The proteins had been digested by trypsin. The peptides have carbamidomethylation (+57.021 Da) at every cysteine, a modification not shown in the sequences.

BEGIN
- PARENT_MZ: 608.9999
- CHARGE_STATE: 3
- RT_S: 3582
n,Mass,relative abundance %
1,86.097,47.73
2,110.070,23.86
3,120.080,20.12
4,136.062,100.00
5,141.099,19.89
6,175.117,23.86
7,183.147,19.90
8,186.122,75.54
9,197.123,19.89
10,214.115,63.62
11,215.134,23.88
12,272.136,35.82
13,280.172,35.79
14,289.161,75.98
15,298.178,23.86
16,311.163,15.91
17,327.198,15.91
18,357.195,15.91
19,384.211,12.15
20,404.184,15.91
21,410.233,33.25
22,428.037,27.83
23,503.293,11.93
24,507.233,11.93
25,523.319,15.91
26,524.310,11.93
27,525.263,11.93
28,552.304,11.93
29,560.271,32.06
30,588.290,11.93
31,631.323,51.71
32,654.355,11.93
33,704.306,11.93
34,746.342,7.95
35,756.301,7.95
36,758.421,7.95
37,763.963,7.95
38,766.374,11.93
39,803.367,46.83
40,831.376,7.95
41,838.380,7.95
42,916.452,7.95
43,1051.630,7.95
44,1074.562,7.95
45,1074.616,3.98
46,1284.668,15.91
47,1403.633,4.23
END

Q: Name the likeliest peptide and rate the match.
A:
- NVITIPLSALGDAVGDNR (99%)

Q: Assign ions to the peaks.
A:
175.117: y1 +R
289.161: y2 +N
404.184: y3 +D
560.271: y5 +VG
631.323: y6 +A
746.342: y7 +D
803.367: y8 +G
916.452: y9 +L
1284.668: y13
214.115: b2 +NV
327.198: b3 +I
272.136: y2-NH3
410.233: b4-H2O
523.319: b5-H2O
524.310: b5-NH3
186.122: a2
215.134: internal IT
298.178: internal PLS
86.097: L/I immonium